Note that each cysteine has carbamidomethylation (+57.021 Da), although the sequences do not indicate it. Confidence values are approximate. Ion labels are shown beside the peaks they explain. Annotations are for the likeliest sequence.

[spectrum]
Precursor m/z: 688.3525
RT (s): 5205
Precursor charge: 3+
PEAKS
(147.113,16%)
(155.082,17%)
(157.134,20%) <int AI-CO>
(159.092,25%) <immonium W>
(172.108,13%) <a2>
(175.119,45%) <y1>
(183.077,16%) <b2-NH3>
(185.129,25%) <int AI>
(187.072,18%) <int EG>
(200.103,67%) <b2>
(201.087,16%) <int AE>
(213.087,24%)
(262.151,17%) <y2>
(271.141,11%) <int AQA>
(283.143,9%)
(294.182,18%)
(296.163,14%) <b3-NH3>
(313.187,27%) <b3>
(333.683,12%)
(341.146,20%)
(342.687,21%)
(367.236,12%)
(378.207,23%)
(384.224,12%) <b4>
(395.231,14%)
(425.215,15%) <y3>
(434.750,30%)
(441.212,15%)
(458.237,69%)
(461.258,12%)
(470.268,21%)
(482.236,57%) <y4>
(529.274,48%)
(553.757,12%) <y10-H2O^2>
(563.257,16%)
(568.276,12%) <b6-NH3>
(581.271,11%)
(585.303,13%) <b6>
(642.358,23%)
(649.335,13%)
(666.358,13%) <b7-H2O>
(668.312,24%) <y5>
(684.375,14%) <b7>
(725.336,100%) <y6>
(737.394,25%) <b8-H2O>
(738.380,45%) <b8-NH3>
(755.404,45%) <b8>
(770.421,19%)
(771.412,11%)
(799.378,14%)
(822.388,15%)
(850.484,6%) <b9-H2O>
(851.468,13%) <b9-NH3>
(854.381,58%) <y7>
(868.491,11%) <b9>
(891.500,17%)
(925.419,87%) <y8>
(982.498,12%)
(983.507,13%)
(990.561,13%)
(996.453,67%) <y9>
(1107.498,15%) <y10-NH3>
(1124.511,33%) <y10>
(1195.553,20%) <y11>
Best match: QAIANSVALAQAAEGWGYSR
Reliability: highly likely
PTMs: none; Elemental formula: C90H139N27O29; Theoretical neutral mass: 2062.0232 Da; Mass error: +6.0 ppm; Intensity explained: 65%; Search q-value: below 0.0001; Species: Paracoccus denitrificans; Precursor neutral mass: 2062.036 Da; Order not shown by the fragments: Q1-A2, N5-S6

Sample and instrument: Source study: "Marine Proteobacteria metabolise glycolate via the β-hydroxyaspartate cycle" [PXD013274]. Taxon: Paracoccus denitrificans PD1222. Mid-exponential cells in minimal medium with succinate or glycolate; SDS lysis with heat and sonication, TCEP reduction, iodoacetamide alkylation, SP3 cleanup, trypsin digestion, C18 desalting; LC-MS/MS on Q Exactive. Cleaved with trypsin. MS instrument: Q Exactive.